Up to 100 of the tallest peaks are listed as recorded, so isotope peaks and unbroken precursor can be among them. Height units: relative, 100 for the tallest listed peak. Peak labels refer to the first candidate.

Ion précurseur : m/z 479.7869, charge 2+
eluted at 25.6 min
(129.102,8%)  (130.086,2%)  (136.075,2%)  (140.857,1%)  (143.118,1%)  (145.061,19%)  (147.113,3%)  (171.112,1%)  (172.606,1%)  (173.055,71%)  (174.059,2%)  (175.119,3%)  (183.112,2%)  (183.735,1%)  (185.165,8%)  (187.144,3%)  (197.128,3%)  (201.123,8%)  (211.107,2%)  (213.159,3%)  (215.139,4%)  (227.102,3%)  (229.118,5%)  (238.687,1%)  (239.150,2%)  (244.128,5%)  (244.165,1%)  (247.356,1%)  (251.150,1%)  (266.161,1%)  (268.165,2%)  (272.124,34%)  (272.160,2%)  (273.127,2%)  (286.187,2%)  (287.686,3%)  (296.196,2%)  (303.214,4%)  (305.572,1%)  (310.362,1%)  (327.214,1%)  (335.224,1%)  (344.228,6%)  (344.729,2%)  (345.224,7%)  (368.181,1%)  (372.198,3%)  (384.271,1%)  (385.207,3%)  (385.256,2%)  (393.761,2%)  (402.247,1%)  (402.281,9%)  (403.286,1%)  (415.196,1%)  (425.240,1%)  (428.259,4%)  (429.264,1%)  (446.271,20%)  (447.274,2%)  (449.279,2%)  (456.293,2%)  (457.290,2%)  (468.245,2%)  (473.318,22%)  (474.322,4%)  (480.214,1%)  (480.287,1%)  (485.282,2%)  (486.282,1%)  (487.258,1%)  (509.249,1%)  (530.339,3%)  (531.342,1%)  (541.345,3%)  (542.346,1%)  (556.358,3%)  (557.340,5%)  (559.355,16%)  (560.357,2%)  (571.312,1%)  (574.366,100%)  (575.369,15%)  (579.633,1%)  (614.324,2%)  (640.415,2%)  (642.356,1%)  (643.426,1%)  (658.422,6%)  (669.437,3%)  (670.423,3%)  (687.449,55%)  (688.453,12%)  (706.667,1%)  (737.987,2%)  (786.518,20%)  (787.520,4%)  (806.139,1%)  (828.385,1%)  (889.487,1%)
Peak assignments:
y1-18: 129.10
y1-17: 130.09
int. AV-28: 143.12
a1: 145.06
y1: 147.11
int. AV: 171.11
b1: 173.06
b1 isotope: 174.06
int. VI-28: 185.17
int. IT-28: 187.14
int. IT-18: 197.13
int. VI: 213.16
int. IT: 215.14
a2: 244.13
b2: 272.12
int. TAV: 272.16
b2 isotope: 273.13
y2-17: 286.19
y5^2: 287.69
y2: 303.21
int. AVR: 327.21
y6-18^2: 335.22
y6^2: 344.23
y6^2 isotope: 344.73
y3-18: 384.27
b3: 385.21
y3-17: 385.26
y7^2: 393.76
y3: 402.28
y3 isotope: 403.29
int. TAVR: 428.26
int. TAVR isotope: 429.26
y4-17: 456.29
b4-18: 468.25
y4: 473.32
y4 isotope: 474.32
y5-18: 556.36
y5-17: 557.34
y5: 574.37
y5 isotope: 575.37
y6-18: 669.44
y6-17: 670.42
y6: 687.45
y6 isotope: 688.45
y7: 786.52
y7 isotope: 787.52
Putative peptide: (+43.01)-EVITAVRK
Chance of being right: 0.99
Also possible: none found
Mods: carbamylation on the N-terminus
Elemental formula: C41H75N13O13
Monoisotopic mass: 957.5607 Da
Mass error: -1.5 ppm
Explained intensity: 78%
Protein match: Collagen alpha-3(VI) chain (COL6A3, P12111)
Precursor neutral mass: 957.559 Da
Residues the ladder does not order: none

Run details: Taxon: Homo sapiens. Recorded for this sample: clinical group: histologically normal; time: fetal; material: testis; extract: basic reversed-phase peptide fractionation; method: basic reversed-phase fractionation, LTQ Orbitrap Elite; fraction: 26. Digested with trypsin. Ion dissociation was performed by HCD.